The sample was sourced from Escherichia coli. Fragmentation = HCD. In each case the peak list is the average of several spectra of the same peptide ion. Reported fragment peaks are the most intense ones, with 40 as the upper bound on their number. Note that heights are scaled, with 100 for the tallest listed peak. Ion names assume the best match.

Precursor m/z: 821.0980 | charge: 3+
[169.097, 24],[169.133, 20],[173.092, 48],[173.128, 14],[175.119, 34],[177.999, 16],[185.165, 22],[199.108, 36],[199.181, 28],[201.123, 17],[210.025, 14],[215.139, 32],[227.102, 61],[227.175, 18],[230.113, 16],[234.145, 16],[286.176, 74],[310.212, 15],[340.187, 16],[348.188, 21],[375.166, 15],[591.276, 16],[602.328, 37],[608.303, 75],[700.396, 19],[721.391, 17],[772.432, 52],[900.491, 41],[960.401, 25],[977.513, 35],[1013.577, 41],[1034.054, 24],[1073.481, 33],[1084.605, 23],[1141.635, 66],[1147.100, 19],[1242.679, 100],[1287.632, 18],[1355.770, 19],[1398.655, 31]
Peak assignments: y2+ +SK at 234.145, y3+ +N at 348.188, y5+ +PY at 608.303, y6+ +L at 721.391, y17++ at 977.513, y18++ +L at 1034.054, y20++ +PE at 1147.100, b2+ +PA at 169.097, y5-NH3+ at 591.276
Best candidate: PAPELGLDTSRPIMYVLPYNSK - high, 90%
Modified residues: none
Monoisotopic mass: 2460.2723 Da
Explained intensity: 20%
Protein match: Glycerol-3-phosphate acyltransferase (plsB, P0A7A7)
Taxon: Escherichia coli